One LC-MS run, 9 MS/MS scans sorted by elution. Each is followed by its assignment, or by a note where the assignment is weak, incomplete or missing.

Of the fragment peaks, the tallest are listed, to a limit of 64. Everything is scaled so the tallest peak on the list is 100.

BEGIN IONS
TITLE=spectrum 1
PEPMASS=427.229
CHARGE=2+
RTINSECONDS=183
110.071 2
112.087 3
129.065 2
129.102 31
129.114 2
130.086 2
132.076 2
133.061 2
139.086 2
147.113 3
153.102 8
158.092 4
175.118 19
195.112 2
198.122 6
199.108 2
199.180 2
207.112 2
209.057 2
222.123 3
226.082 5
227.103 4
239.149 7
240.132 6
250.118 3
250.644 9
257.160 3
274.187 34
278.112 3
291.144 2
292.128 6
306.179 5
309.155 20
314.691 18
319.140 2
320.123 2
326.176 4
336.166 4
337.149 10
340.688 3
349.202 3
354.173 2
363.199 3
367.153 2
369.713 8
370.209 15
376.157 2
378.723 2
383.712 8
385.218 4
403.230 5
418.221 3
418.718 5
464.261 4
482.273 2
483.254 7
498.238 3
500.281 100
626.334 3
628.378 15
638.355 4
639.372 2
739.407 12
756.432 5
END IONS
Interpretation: AQPGPEVR (35%)
Annotation:
500.281: y4
274.187: y2
175.118: y1
337.149: b4-NH3
250.644: y4++
483.254: y4-NH3
418.718: precursor-NH3++
403.230: y3
336.166: b4-H2O
385.218: y3-H2O
227.103: int. PE
158.092: y1-NH3
257.160: y2-NH3
112.087: immonium R-NH3
418.221: precursor-H2O++
482.273: y4-H2O
354.173: b4
129.114: immonium R
199.108: int. PE-CO

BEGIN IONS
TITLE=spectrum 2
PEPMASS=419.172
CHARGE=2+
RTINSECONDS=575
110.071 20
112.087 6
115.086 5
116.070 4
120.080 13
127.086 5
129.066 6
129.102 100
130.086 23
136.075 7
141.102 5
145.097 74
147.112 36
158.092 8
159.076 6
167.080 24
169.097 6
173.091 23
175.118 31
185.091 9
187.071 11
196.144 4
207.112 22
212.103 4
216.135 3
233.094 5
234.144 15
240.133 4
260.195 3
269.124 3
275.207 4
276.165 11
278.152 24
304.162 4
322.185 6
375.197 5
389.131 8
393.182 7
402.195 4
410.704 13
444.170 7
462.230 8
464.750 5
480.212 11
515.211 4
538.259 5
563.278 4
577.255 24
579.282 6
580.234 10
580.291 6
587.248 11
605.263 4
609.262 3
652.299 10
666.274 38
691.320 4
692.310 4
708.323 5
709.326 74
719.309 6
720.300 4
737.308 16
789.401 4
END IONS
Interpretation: DAAEM[Oxidation]ER (50%)
Annotation:
175.118: y1
187.071: b2
580.234: y4
158.092: y1-NH3
112.087: immonium R-NH3
159.076: a2
304.162: y2

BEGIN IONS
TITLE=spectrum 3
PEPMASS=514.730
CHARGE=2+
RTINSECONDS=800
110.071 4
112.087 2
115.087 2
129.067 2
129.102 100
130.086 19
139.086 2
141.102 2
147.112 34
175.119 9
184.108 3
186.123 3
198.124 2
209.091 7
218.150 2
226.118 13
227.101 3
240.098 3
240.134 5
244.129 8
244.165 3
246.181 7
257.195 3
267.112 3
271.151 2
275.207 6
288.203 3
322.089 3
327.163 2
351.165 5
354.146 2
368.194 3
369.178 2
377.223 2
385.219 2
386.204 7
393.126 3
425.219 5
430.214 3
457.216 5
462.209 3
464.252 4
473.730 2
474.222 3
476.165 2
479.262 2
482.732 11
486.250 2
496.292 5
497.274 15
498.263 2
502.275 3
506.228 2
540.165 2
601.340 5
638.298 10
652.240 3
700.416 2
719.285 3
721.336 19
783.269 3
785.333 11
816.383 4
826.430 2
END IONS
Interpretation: DKM[+15.9949]C[+71.0371]SMVK (90%)
Protein: Small ribosomal subunit protein eS1 (RPS3A, P61247)
Annotation:
129.102: y1-H2O
147.112: y1
130.086: y1-NH3
721.336: y6-CH4SO
226.118: b2-H2O
482.732: precursor-CH4SO++
785.333: y6
638.298: y5
244.129: b2
246.181: y2
425.219: y7-CH4SO++
457.216: y7++
464.252: y4
227.101: b2-NH3
719.285: b6-CH4SO
652.240: b5
393.126: int. C[+71.0371]SM
377.223: y3
327.163: b3-CH4SO

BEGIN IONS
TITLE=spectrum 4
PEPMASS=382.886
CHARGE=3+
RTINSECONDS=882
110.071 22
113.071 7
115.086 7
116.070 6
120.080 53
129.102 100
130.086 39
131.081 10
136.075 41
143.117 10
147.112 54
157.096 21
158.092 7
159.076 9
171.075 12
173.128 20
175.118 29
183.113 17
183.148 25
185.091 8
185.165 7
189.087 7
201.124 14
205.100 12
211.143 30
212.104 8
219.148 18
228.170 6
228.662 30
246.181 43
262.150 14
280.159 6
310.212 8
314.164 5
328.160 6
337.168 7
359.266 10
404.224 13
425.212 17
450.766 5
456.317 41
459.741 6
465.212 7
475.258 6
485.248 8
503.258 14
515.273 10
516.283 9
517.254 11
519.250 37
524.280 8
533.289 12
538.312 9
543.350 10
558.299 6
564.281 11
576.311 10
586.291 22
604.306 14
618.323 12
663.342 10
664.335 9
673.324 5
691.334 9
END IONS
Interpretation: unidentified

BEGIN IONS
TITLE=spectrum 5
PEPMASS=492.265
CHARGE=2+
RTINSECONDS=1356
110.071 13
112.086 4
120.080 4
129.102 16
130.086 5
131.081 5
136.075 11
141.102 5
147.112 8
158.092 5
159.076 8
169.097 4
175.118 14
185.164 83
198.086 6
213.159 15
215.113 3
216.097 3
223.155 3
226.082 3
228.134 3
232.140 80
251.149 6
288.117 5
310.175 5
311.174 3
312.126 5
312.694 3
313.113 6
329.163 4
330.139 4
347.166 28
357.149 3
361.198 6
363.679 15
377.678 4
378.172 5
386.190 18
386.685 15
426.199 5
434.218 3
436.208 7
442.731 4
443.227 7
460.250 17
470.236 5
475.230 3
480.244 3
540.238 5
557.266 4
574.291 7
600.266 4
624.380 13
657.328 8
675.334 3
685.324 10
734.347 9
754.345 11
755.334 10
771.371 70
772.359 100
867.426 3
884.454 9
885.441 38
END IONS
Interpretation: no confident match

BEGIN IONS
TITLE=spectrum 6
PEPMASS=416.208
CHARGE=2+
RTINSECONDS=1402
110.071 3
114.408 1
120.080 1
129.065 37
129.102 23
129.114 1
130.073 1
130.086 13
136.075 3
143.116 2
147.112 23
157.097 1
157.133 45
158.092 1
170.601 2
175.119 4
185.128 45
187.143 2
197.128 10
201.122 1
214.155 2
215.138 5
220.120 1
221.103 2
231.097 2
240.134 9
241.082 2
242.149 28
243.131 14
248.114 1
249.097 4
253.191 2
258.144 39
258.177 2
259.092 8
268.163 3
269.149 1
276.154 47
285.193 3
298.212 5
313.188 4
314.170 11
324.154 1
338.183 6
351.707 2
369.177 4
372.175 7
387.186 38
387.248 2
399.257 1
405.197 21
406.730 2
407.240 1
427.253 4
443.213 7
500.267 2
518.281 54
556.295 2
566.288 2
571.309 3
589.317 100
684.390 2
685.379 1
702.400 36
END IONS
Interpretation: none found

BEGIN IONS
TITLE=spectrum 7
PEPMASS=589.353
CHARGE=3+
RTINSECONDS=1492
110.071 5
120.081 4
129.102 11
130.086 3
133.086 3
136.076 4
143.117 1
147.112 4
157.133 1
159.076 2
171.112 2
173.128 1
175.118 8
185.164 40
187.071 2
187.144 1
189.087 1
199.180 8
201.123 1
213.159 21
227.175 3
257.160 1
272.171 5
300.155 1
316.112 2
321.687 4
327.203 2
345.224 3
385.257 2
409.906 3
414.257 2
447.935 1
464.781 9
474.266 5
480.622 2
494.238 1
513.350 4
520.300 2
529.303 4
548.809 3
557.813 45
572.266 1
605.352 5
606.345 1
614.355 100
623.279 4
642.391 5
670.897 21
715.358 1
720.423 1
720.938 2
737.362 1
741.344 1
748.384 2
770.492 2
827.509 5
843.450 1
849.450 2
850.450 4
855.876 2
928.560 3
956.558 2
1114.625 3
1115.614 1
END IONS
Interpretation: unassigned

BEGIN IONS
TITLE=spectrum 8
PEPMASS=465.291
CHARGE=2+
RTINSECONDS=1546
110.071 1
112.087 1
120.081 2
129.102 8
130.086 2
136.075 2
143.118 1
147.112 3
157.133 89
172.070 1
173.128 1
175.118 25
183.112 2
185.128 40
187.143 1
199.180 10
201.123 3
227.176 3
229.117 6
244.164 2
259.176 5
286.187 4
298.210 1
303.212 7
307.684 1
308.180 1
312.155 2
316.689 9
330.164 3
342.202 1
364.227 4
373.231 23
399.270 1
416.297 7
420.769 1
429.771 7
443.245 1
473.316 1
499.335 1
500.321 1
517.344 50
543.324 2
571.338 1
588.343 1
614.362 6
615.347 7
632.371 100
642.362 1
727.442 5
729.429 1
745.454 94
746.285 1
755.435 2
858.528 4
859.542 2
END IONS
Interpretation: ALLDKKNK (85%)
Cleavages seen: 5 of 7
Protein: Cilia- and flagella-associated protein 91 (CFAP91, Q7Z4T9)
Annotation:
632.371: y5
745.454: y6
157.133: a2
517.344: y4
185.128: b2
373.231: y6++
199.180: int. LL-CO
316.689: y5++
129.102: y1-H2O
429.771: y7++
615.347: y5-NH3
614.362: y5-H2O
229.117: int. LD
259.176: y4++
727.442: y6-H2O
364.227: y6-H2O++
201.123: int. LD-CO
227.176: int. LL
147.112: y1
130.086: y1-NH3
500.321: y4-NH3
307.684: y5-H2O++
420.769: y7-H2O++
298.210: b3
499.335: y4-H2O
342.202: int. LLD

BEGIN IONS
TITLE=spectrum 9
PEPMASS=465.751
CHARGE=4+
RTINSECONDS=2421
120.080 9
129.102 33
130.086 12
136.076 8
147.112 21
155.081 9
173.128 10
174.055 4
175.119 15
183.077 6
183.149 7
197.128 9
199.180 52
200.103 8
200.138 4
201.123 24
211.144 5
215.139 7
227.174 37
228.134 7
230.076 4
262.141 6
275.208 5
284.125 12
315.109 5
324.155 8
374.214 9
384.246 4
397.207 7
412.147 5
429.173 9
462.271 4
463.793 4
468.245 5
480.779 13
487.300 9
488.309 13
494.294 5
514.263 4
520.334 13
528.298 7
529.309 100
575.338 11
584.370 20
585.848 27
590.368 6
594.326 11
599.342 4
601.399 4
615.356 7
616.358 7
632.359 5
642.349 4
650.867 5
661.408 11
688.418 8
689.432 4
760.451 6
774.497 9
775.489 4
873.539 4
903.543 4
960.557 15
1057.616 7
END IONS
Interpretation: no peptide assigned

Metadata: In terms of species, the sample is from Homo sapiens. The study looks for interaction partners that may mediate oncogenesis driven by the FGFR3-TACC3 fusion in lung cancer. FLAG immunoprecipitates from A549 cells expressing FGFR3 or one of two FGFR3-TACC3 fusion variants (FTS, FTL) were analysed by label-free quantitative proteomics. Conditions of this sample: strain: A549; material: cell lysate immunoprecipitate; genotype: FGFR3 overexpression; extract: anti-FLAG immunoprecipitation. The proteins underwent trypsin digestion. Instrument: Orbitrap Exploris 480; fragmentation: HCD.